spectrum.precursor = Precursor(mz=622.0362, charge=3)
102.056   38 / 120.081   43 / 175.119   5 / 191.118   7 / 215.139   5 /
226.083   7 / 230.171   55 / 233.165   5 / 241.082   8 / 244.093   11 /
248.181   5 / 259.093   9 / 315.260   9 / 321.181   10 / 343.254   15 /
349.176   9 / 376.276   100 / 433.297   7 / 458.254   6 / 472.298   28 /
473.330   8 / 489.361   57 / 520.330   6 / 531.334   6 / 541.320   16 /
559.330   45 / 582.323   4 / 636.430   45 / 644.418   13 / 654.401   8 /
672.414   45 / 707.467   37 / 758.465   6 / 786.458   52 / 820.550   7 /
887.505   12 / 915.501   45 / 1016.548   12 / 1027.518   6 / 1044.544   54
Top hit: (tmt)-IESLNEEIAFLK(tmt) (confidence 99%)
PTMs: a TMT 6/10/11-plex tag on the N-terminus and a TMT 6/10/11-plex tag on K12; Elemental formula: C80[13C]8H144N16[15N]2O25; Calculated monoisotopic mass: 1863.0759 Da; Precursor mass error: +5.8 ppm; Bond coverage: 11 of 11; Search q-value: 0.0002; Protein: Desmin (Des, P31001); Species: Mus musculus
Matched peaks: 102.056 is immonium E, 120.081 is immonium F, 226.083 is internal NE-H2O, 230.171 is tag ion, 241.082 is internal EE-H2O, 244.093 is internal NE, 259.093 is internal EE, 315.260 is a1, 343.254 is b1, 376.276 is y1, 472.298 is b2, 489.361 is y2, 531.334 is a3, 541.320 is b3-H2O, 559.330 is b3, 636.430 is y3, 644.418 is a4, 654.401 is b4-H2O, 672.414 is b4, 707.467 is y4, 758.465 is a5, 786.458 is b5, 820.550 is y5, 887.505 is a6, 915.501 is b6, 1016.548 is a7, 1027.518 is b7-NH3, 1044.544 is b7

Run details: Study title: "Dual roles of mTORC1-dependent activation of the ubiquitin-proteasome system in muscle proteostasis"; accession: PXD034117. The sample was taken from Mus musculus. Experimental condition: material: skeletal muscle. The protease used was trypsin. What were the spectra measured on? Q Exactive HF.